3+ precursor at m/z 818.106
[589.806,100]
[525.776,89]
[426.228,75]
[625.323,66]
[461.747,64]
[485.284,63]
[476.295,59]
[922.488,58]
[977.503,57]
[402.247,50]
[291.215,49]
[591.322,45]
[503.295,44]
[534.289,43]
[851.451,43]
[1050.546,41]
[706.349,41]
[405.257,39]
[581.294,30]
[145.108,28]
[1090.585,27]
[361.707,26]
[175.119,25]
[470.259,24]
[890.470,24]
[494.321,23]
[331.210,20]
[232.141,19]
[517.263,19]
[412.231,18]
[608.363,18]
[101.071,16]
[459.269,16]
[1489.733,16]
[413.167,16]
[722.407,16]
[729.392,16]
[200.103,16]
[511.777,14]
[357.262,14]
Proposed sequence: [iTRAQ4plex]-LVHNNEAQQAIISALDDANK[iTRAQ4plex], 99%
Calculated mass: 2451.2961 Da
Cleavages seen: 17 of 19
From protein: Outer dynein arm-docking complex subunit 4 (Odad4, Q9D4B2)
Protein positions: 467-486
Organism: Mus musculus
Precursor neutral mass: 2451.296 Da
Residues whose order the peaks leave open: L1-V2, A14-L15
Peak labels: {"101.071": "imm(Q)", "145.108": "tag ion", "200.103": "internal AQ", "291.215": "y1", "357.262": "b2", "361.707": "b5^2+", "405.257": "y2", "426.228": "b6^2+", "459.269": "y3-NH3", "461.747": "b7^2+", "476.295": "y3", "494.321": "b3", "517.263": "b8-NH3^2+", "525.776": "b8^2+", "581.294": "b9-NH3^2+", "589.806": "b9^2+", "591.322": "y4", "608.363": "b4", "625.323": "b10^2+", "706.349": "y5", "722.407": "b5", "851.451": "b6", "890.470": "y7", "922.488": "b7", "977.503": "y8", "1050.546": "b8", "1090.585": "y9"}

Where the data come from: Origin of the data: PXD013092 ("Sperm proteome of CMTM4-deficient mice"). The sample comes from Mus musculus. Conditions of this sample: material: sperm; itraq mix: Cmtm4 knockout and wild type. Digestion of the proteins employed trypsin. MS/MS acquired on Q Exactive.